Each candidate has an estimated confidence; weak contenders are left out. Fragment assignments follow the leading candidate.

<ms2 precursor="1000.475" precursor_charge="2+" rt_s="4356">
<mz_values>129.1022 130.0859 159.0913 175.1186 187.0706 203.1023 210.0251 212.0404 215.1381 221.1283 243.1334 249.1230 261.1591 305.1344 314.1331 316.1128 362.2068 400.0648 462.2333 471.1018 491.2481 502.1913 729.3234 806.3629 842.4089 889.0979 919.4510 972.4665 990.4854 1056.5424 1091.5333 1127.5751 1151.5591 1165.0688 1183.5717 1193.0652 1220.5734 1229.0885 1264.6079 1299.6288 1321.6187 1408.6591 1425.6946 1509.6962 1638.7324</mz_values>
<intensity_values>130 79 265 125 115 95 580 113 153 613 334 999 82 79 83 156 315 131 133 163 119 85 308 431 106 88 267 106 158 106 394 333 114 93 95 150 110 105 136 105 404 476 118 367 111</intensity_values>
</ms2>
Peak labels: b2 (249.1230), a2 (221.1283), y12 (1408.6591), y6 (806.3629), y11 (1321.6187), y9 (1091.5333), y13 (1509.6962), LE internal (243.1334), b3 (362.2068), y7 (919.4510), W immonium (159.0913), y8 (990.4854), LT internal (215.1381), y3 (462.2333), y1-H2O (129.1022), b4 (491.2481), y14 (1638.7324), y10 (1220.5734), y8-H2O (972.4665), FL internal (261.1591), y1-NH3 (130.0859)
Best candidate: TFLETSTETALTNEWEK
Confidence: very strong, 99%
PTMs: none | Share of listed intensity explained: 63% | Species: Mus musculus | Neutral mass: 1998.935 Da

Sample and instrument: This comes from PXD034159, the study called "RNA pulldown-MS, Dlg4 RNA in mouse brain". Sample source (organism): Mus musculus. Conditions of this sample: material: brain lysate; extract: RNA pulldown eluate (biotin elution). Cleaved with trypsin. Spectra from Q Exactive HF.